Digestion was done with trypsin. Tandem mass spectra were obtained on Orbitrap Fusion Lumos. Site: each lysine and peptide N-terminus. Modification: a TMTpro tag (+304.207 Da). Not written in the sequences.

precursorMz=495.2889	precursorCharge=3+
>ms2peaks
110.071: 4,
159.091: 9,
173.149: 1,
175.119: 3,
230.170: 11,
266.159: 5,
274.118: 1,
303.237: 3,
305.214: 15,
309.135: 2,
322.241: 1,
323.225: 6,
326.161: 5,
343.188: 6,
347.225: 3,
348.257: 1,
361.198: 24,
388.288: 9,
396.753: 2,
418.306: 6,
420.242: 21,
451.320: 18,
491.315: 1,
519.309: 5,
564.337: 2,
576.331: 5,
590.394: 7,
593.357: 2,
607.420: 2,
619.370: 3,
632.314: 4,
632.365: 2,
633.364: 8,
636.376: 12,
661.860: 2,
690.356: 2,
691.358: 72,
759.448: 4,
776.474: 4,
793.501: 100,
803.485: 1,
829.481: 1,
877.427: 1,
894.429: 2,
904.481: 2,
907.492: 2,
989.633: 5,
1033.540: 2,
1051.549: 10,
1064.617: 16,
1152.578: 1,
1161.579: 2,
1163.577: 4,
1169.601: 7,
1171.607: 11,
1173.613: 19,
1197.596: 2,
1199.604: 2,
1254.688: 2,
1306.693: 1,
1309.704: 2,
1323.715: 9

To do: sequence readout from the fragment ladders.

The precursor appears at m/z 495.2889 with charge 3+; its neutral mass is 1482.845 Da.

Reading from the C-terminal end, the y series starts at water plus a proton (19.018):
y1 451.320: +432.302 = K(+304.21)
y2 607.420: +156.100 = R
y3 793.501: +186.081 = W
y? 1064.617: +271.116 = possibly D + R (order not shown)
The gap from the last y ion to the whole peptide (MH+) is 419.24, which corresponds to D with the terminal +304.21

b ladder from the N-terminus, baseline proton = 1.007:
b1 420.242: +419.235 = D with the terminal +304.21
b2 519.309: +99.067 = V
b3 576.331: +57.022 = G
b4 691.358: +115.027 = D
b6 1033.540: +342.182 = possibly R + W (order not shown)
What remains between the final b ion and the whole peptide (MH+, less water)? 432.30 = K(+304.21)

Peptide: DVGDWRK | calculated mass: 1482.844 Da.

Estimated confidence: firm, 99%
Marked peaks: 159.091 is Imm-W, 305.214 is intact tag, 343.188 is internal WR, 420.242 is b1, 451.320 is y1, 491.315 is a2, 519.309 is b2, 576.331 is b3, 590.394 is y2-NH3, 607.420 is y2, 691.358 is b4, 776.474 is y3-NH3, 793.501 is y3, 1033.540 is b6, 1064.617 is y6